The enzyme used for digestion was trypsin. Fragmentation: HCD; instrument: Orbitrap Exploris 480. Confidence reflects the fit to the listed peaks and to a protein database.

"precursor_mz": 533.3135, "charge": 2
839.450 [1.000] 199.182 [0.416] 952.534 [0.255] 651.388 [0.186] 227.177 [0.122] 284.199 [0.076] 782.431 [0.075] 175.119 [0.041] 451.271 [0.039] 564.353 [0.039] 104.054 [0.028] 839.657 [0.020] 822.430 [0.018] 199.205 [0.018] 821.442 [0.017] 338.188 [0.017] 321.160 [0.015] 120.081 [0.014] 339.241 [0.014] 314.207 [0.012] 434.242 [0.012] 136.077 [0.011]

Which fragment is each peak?
839.450 = y7, 199.182 = a2, 952.534 = y8, 651.388 = y5, 227.177 = b2, 284.199 = b3, 782.431 = y6, 175.119 = y1, 451.271 = y3, 564.353 = y4, 104.054 = imm. M, 822.430 = y7-NH3, 821.442 = y7-H2O, 338.188 = y2, 321.160 = y2-NH3, 314.207 = internal SIL, 434.242 = y3-NH3, 136.077 = imm. Y

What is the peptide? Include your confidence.
1. ILGMSILYR: confident

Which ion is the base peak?
The peak at m/z 839.450 is assigned to y7, which represents the last 7 residues (GMSILYR), charge 1+.

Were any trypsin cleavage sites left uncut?
None were missed.